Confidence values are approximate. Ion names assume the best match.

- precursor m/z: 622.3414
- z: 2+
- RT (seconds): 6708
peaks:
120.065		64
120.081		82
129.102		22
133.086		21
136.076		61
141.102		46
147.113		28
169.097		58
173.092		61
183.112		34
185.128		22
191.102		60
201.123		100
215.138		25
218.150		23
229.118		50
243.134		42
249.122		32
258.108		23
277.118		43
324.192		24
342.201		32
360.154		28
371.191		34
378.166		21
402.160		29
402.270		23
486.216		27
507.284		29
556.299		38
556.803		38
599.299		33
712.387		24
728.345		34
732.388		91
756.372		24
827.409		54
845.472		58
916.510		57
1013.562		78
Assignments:
ion	m/z
y1	120.065
y2-H2O	173.092
y2	191.102
a2	201.123
b2	229.118
internal-DAA	258.108
b3-H2O	324.192
b3	342.201
internal-DAAL	371.191
b7	756.372
b8	827.409
Call: EVLEVDAALIAT - firm, 99%
Elemental formula: C55H94N12O20 | Error: -2.0 ppm | Explained intensity: 31% | Backbone bonds with an ion: 6 of 11 | Source protein: Dihydrolipoyl dehydrogenase (AXG93_369s1030, A0A176VSI1) | Position in protein: 355-366 | Taxon: Marchantia polymorpha | Specificity: one end was not made by the enzyme | Order not fixed by the main ion series: E1-V2, E4-A7

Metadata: Taxon: Marchantia polymorpha. Peptides were generated by digestion with trypsin. Acquisition details: instrument Orbitrap Exploris 480, fragmentation HCD.